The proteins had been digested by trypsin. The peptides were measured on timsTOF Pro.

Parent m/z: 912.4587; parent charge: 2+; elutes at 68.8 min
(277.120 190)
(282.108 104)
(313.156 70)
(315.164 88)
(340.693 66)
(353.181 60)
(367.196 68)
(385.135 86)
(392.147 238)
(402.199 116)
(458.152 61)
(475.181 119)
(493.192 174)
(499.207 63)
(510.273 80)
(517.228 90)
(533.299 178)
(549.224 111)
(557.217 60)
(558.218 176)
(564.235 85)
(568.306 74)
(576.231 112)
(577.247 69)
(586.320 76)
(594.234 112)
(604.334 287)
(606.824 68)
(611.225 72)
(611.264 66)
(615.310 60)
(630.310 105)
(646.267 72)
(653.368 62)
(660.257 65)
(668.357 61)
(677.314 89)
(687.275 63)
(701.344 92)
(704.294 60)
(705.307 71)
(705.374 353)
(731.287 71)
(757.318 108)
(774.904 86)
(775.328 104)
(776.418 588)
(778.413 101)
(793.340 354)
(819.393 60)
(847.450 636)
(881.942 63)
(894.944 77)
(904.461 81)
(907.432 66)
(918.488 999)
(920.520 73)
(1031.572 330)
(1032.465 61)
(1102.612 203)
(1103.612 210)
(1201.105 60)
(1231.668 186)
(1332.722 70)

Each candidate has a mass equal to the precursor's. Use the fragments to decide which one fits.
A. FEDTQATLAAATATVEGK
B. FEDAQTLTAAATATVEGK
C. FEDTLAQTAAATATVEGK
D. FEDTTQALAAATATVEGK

Candidate D. Tally of matched b and y ions: 11 for A, 9 for B, 11 for C and 13 for D.

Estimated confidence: confident
Assignments: y5 (533.30) | y6 +A (604.33) | y7 +T (705.37) | y8 +A (776.42) | y9 +A (847.45) | y10 +A (918.49) | y11 +L (1031.57) | y12 +A (1102.61) | b2 +FE (277.12) | b3 +D (392.15) | b4 +T (493.19) | b5 +T (594.23) | b7 +QA (793.34) | y3-H2O (315.16) | y6-H2O (586.32) | y13-H2O++ (606.82) | b4-H2O (475.18) | b5-H2O (576.23) | b6-H2O (704.29) | b7-H2O (775.33) | internal-TTQA (402.20) | y12 isotope (1103.61)